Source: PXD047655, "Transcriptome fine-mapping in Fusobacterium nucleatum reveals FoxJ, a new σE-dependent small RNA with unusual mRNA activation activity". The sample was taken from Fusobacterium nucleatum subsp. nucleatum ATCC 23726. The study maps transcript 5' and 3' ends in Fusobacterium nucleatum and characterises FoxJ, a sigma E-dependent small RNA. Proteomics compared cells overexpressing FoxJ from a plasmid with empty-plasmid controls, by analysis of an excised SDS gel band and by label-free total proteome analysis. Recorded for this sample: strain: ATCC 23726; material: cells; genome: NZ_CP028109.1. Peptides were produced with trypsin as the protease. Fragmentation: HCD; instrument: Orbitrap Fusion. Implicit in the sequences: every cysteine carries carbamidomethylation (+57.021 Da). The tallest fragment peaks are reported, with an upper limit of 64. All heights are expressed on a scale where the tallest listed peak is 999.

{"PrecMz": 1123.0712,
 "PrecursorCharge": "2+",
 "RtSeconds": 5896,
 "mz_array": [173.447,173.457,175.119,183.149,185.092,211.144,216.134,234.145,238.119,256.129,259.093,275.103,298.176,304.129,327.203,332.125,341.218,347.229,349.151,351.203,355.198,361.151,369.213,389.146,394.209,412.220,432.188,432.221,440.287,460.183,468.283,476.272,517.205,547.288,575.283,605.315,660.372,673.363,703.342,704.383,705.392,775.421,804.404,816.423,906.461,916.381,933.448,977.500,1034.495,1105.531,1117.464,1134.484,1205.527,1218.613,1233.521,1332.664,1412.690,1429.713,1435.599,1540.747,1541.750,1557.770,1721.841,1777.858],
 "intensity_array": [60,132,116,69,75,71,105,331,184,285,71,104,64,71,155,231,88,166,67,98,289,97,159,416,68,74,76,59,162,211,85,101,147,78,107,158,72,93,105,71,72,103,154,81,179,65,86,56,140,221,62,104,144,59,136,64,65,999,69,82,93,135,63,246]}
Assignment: IPSAVGYQPNLATEMGALQER - 0.99
Modifications: none
Formula: C97H157N27O32S
Calculated mass: 2244.1209 Da
Share of listed intensity explained: 57%
Bonds covered: 15 of 20
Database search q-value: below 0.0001
Protein match: ATP synthase subunit beta (atpD, Q8RGE2)
Species: Fusobacterium nucleatum
Measured neutral mass: 2244.128 Da
Ions assigned:
y_13 1429.713
EMGA internal 389.146
PSAV internal 355.198
PSA internal 256.129
y_16 1777.858
y_10 1105.531
PSA-H2O internal 238.119
a_5 440.287
b_4 369.213
y_7 804.404
y_9 1034.495
y_14 1557.770
y_1 175.119
PSAVGY internal 575.283
b_4-H2O 351.203
y_14-NH3+i 1541.750
y_6 673.363
a_4 341.218
y_8 933.448
b_5 468.283
y_14-NH3 1540.747
b_8 816.423
PSAVG internal 412.220
b_2 211.144
a_2 183.149
GYQ internal 349.151
y_13-NH3 1412.690
y_12 1332.664
b_3 298.176
y_3 432.221
y_11 1218.613